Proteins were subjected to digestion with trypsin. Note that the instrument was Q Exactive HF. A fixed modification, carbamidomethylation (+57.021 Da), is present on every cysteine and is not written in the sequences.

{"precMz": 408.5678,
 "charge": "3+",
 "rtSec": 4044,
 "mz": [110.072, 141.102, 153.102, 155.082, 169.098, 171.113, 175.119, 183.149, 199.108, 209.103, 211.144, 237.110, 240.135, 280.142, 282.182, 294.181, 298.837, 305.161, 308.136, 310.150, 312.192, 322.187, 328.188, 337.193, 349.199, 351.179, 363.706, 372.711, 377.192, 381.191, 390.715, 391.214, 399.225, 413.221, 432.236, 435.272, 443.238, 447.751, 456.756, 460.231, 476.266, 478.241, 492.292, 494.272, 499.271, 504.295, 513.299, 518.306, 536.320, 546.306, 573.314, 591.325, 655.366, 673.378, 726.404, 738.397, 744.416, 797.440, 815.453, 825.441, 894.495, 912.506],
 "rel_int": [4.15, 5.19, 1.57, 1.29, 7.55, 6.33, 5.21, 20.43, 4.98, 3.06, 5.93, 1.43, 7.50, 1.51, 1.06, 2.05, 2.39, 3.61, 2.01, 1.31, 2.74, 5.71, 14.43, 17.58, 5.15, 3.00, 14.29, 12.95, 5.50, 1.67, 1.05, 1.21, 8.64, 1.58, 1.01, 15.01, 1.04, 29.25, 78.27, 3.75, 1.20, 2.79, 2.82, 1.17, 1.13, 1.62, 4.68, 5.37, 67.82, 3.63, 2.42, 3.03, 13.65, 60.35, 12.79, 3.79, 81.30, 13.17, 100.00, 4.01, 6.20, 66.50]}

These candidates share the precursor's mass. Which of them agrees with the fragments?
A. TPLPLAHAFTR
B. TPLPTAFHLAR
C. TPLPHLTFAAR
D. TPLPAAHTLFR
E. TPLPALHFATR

Answer: D, TPLPAAHTLFR. Matched b and y ions per candidate: 8 for A, 8 for B, 8 for C, 14 for D and 10 for E.

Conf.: 99%
Annotated peaks:
175.12	y1+
322.19	y2+
435.27	y3+
536.32	y4+
673.38	y5+
337.19	y5++
744.42	y6+
372.71	y6++
815.45	y7+
912.51	y8+
456.76	y8++
513.30	y9++
199.11	b2+
312.19	b3+
305.16	y2-NH3+
518.31	y4-H2O+
655.37	y5-H2O+
328.19	y5-H2O++
726.40	y6-H2O+
363.71	y6-H2O++
797.44	y7-H2O+
399.23	y7-H2O++
894.50	y8-H2O+
447.75	y8-H2O++
504.30	y9-H2O++
294.18	b3-H2O+
171.11	a2+
141.10	int(PA-CO)
169.10	int(PA)
183.15	int(PL-CO)
209.10	int(AH)
211.14	int(PL)
240.14	int(PAA)
280.14	int(AAH)
282.18	int(LPA)
310.15	int(AHT)
377.19	int(PAAH)
381.19	int(AAHT)
478.24	int(PAAHT)
591.33	int(PAAHTL)
110.07	immonium H